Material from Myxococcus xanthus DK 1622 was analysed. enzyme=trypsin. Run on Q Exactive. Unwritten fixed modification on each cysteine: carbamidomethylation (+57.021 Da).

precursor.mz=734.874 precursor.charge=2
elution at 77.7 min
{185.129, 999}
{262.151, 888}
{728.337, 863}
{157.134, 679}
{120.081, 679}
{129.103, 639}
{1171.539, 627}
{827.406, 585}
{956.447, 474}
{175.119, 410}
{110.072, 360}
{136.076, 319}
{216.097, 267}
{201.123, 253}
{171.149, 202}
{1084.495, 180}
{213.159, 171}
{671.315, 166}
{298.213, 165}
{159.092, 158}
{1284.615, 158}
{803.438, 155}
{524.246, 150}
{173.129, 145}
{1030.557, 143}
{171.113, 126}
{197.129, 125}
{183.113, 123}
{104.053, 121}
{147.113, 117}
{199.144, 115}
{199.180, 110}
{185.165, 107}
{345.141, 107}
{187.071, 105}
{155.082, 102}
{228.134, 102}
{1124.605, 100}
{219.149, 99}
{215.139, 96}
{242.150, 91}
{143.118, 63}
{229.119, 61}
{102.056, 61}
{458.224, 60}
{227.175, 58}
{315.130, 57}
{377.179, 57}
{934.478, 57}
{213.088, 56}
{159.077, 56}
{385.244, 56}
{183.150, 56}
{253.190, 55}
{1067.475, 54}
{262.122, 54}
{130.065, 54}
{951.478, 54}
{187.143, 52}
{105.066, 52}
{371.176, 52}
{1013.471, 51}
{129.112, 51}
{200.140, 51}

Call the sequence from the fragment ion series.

The neutral mass calculated from the precursor m/z 734.874 and charge 2+ is 1467.733 Da.

y-ion series, C-terminus onward, starting at 19.018 (water plus a proton):
y1 175.119: +156.101 = R
y2 262.151: +87.032 = S
y3 377.179: +115.028 = D
y4 524.246: +147.067 = F
y5 671.315: +147.069 = F
y6 728.337: +57.022 = G
y7 827.406: +99.069 = V
y8 956.447: +129.041 = E
y10 1171.539: +215.092 = a gap that could be N + T, or Q + S
y11 1284.615: +113.076 = L/I
Remainder from the last y ion to MH+: 184.13 = a gap that could be A + L/I

b ladder (N-terminus first), start = proton (1.007):
b2 185.129: +184.122 = a gap that could be A + L/I
b3 298.213: +113.084 = L/I
b4 385.244: +87.031 = S

Across the two ladders, b 385.244 to the complement of y 956.447: 128.06 = Q

Partial sequence: <184.122>LSQEVGFFDSR. L is written for L/I.

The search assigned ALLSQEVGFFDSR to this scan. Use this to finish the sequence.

184.122 = AL (calculated 184.121)
Whole peptide: calculated 1467.736 Da, measured 1467.733.

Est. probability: 0.99
Peak labels: 102.056 = immonium E; 120.081 = immonium F; 157.134 = a2; 173.129 = internal-LS-CO; 175.119 = y1; 183.113 = internal-LS-H2O; 185.129 = b2; 199.180 = internal-LL-CO; 201.123 = internal-LS; 216.097 = internal-SQ; 227.175 = internal-LL; 229.119 = internal-EV; 262.151 = y2; 298.213 = b3; 345.141 = internal-SQE; 377.179 = y3; 385.244 = b4; 458.224 = internal-LSQE; 524.246 = y4; 671.315 = y5; 728.337 = y6; 827.406 = y7; 956.447 = y8; 1067.475 = y9-NH3; 1171.539 = y10; 1284.615 = y11